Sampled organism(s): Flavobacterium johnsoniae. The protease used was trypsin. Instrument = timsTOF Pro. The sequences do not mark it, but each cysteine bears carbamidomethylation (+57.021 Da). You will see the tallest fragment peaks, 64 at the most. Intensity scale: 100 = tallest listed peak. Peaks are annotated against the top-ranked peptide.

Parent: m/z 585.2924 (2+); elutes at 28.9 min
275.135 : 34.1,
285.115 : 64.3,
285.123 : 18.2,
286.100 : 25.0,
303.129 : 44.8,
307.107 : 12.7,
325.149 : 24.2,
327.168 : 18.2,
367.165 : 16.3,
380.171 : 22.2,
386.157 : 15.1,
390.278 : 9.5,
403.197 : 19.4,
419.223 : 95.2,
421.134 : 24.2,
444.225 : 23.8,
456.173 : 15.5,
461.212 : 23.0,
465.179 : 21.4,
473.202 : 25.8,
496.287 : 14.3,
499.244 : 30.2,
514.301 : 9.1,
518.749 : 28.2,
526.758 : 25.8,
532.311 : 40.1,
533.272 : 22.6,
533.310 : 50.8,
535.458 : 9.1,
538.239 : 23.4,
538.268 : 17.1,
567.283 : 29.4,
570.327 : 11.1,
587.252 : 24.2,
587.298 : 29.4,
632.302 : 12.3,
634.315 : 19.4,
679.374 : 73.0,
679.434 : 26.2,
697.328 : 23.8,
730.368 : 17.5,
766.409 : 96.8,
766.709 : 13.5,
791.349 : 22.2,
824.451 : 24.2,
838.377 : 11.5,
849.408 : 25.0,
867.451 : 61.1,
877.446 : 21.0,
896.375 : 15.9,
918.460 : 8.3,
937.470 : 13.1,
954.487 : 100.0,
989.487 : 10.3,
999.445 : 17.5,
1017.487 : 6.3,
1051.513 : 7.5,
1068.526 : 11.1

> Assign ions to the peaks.
y4 419.22
y5 +L 532.31
y6 +F 679.37
y7 +S 766.41
y8 +T 867.45
y9 +S 954.49
y10 +N 1068.53
b3 +TNS 303.13
y5-18 514.30
b3-17 286.10
b5-18 473.20
a3 275.14

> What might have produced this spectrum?
1) TNSTSFLNASK, 99%

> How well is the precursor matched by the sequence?
That is an error of -1.9 ppm, since the calculated m/z is 585.2935.